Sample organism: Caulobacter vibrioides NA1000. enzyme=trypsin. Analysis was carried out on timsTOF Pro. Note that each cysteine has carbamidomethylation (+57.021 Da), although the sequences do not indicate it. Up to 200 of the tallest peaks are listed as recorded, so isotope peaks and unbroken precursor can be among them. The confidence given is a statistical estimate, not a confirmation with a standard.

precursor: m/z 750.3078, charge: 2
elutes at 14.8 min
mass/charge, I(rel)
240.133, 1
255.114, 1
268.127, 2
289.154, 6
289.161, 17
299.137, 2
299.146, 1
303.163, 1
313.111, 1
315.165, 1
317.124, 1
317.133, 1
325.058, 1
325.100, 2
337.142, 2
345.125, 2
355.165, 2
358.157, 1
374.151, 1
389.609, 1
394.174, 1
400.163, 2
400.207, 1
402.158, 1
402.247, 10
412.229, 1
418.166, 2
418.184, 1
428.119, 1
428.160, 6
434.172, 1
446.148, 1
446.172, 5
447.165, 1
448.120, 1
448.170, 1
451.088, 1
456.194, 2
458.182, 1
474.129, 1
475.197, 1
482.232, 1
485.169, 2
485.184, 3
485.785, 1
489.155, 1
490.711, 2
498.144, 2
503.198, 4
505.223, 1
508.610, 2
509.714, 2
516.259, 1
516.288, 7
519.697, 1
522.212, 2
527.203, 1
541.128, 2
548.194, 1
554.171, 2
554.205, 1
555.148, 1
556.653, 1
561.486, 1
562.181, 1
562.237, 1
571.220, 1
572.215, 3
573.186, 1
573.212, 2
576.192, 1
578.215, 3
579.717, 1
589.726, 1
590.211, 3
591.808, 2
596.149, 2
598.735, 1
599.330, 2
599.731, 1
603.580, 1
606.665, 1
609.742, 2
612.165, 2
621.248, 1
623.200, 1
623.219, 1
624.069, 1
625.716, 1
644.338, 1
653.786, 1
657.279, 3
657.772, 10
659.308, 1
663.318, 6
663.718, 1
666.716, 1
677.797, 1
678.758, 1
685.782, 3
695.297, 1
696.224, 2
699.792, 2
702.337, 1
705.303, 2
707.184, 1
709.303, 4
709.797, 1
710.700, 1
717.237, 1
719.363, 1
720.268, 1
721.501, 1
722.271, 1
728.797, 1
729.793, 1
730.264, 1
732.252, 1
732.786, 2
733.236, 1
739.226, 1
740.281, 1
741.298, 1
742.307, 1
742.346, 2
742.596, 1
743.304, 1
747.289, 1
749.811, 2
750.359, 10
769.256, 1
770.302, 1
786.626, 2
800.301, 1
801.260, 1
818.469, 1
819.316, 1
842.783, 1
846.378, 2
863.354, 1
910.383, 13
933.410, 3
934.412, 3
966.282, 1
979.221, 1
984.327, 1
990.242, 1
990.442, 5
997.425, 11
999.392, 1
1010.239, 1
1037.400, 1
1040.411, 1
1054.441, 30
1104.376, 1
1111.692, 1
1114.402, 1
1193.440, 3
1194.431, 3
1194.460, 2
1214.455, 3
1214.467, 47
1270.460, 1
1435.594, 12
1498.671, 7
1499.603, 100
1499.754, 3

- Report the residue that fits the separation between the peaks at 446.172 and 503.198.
  The gap comes to 57.026. The residue that fits is glycine (G), residue mass 57.021.

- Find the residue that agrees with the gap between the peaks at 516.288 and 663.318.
  The spacing comes out at 147.030. That corresponds to methionine (M) with oxidation, residue mass 147.035.

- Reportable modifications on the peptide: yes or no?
  Yes. What should be reported: oxidation on M9.

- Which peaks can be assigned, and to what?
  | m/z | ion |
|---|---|
| 289.161 | y3 +GGR |
| 402.247 | y4 +I |
| 516.288 | y5 +N |
| 663.318 | y6 +M(ox) |
| 910.383 | y8 +CS |
| 997.425 | y9 +S |
| 1054.441 | y10 +G |
| 1214.467 | y11 +C |
| 657.279 | y12^2 +V |
| 685.782 | y13^2 +G |
| 446.172 | b4 |
| 503.198 | b5 +G |
| 984.327 | b9 |
| 599.330 | y6-CH4SO |
| 990.442 | y10-CH4SO |
| 1037.400 | y10-NH3 |
| 598.735 | y11-H2O^2 |
| 653.786 | y13-CH4SO^2 |
| 268.127 | b3-H2O |
| 428.160 | b4-H2O |
| 485.184 | b5-H2O |
| 572.215 | b6-H2O |
| 732.252 | b7-H2O |
| 1193.440 | b11-H2O |
| 1194.431 | b11-NH3 |
| 475.197 | a5 |
| 741.298 | p-H2O^2 |
| 1499.603 | p |
| 374.151 | int GVCG |

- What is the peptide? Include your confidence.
  EGVCGSCSM(ox)NIGGR (99%)

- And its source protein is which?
  Succinate dehydrogenase iron-sulfur subunit (CCNA_03641, A0A0H3CC40), residues 82 to 95.

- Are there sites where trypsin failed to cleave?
  No.